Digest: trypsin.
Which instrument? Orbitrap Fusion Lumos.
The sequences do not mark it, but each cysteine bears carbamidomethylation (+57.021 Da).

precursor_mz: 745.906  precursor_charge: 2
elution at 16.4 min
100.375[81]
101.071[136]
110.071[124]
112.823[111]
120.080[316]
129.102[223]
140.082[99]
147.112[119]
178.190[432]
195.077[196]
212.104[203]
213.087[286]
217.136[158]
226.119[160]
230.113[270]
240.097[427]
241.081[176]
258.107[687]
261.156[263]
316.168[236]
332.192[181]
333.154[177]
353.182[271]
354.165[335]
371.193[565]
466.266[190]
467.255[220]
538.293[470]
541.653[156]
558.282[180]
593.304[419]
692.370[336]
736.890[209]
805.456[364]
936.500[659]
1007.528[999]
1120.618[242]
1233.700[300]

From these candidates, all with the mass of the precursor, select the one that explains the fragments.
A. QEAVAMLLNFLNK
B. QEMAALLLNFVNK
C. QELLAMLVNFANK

It's C: QELLAMLVNFANK.

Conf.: near certain, 99%
Ion assignments:
a1	101.071
F immonium	120.080
y1-H2O	129.102
y1	147.112
a2	230.113
b2-H2O	240.097
b2-NH3	241.081
b2	258.107
y2	261.156
int. LAM	316.168
y3	332.192
int. NFA	333.154
b3-H2O	353.182
b3-NH3	354.165
b3	371.193
b4-H2O	466.266
b4-NH3	467.255
b5-NH3	538.293
y5	593.304
y6	692.370
parent-H2O^2	736.890
y7	805.456
y8	936.500
y9	1007.528
y10	1120.618
y11	1233.700